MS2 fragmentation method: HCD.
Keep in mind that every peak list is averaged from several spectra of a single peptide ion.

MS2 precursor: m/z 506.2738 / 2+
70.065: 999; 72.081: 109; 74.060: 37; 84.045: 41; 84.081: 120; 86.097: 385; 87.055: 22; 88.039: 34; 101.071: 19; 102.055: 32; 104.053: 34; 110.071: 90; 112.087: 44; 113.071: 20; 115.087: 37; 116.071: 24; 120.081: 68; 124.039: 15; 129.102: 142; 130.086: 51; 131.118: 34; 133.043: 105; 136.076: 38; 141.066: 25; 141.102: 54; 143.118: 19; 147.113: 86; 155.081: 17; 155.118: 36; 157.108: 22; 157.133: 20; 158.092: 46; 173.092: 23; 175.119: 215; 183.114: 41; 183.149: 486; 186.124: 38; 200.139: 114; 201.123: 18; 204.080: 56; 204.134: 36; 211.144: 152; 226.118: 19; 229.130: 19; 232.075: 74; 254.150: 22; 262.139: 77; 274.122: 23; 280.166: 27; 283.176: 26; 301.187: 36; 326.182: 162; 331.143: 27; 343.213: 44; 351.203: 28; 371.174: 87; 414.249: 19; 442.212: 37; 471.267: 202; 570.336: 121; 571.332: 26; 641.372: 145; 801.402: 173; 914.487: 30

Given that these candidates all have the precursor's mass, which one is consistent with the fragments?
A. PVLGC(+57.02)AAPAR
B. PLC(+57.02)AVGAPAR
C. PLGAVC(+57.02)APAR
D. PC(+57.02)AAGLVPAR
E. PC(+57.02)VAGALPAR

B, that is, PLC(+57.02)AVGAPAR. Matched b and y ions stand at 4 for A, 11 for B, 6 for C, 3 for D and 3 for E.

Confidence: 99%
Interpreted peaks: 70.065 is imm(P), 72.081 is imm(V), 86.097 is imm(L/I), 112.087 is imm(R-NH3), 133.043 is imm(C(cam)), 157.108 is y1-H2O, 158.092 is y1-NH3, 175.119 is y1, 183.149 is a2, 204.080 is internal-C(+57.02)A-CO, 211.144 is b2, 226.118 is internal-GAP, 229.130 is y2-NH3, 232.075 is internal-C(+57.02)A, 274.122 is internal-LC(+57.02), 326.182 is y3-NH3, 331.143 is internal-C(+57.02)AV, 343.213 is y3, 371.174 is b3, 414.249 is y4, 442.212 is b4, 471.267 is y5, 570.336 is y6, 571.332 is y6 M+1, 641.372 is y7, 801.402 is y8, 914.487 is y9